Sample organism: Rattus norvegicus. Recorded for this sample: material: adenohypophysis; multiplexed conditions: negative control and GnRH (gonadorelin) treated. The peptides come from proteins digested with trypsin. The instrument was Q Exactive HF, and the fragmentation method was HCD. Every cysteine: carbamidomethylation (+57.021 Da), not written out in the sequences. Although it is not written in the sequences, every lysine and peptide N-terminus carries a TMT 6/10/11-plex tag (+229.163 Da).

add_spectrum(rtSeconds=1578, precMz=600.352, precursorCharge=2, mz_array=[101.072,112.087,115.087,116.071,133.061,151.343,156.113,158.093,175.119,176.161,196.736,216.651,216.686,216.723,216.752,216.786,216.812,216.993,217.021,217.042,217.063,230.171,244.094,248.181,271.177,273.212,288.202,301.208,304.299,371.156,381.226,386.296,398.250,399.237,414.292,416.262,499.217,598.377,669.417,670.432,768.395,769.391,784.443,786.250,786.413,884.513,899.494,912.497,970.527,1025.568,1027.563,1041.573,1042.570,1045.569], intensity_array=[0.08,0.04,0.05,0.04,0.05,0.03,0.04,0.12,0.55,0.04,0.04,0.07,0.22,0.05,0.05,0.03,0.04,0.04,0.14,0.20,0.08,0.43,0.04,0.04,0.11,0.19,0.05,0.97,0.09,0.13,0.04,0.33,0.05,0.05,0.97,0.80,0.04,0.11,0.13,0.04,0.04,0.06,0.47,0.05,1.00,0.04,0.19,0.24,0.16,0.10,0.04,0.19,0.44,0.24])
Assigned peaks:
| m/z | ion |
|---|---|
| 101.072 | Q immonium |
| 112.087 | R-NH3 immonium |
| 158.093 | y(1)-NH3 |
| 175.119 | y(1) |
| 230.171 | whole tag |
| 244.094 | int(DQ) |
| 271.177 | y(2)-NH3 |
| 273.212 | a(1) |
| 288.202 | y(2) |
| 301.208 | b(1) |
| 371.156 | int(PSAD) |
| 386.296 | a(2) |
| 398.250 | y(3)-H2O |
| 399.237 | y(3)-NH3 |
| 414.292 | b(2) |
| 416.262 | y(3) |
| 499.217 | int(PSADQ) |
| 598.377 | b(4) |
| 669.417 | b(5) |
| 768.395 | y(7)-H2O |
| 769.391 | y(7)-NH3 |
| 784.443 | b(6) |
| 786.413 | y(7) |
| 899.494 | y(8) |
| 912.497 | b(7) |
ID: AIPSADQIR 0.99
Matched intensity: 73%; Cleavages seen: 7 of 8; Taxon: Rattus norvegicus; Neutral mass: 1198.689 Da; Specificity: one end was not made by the enzyme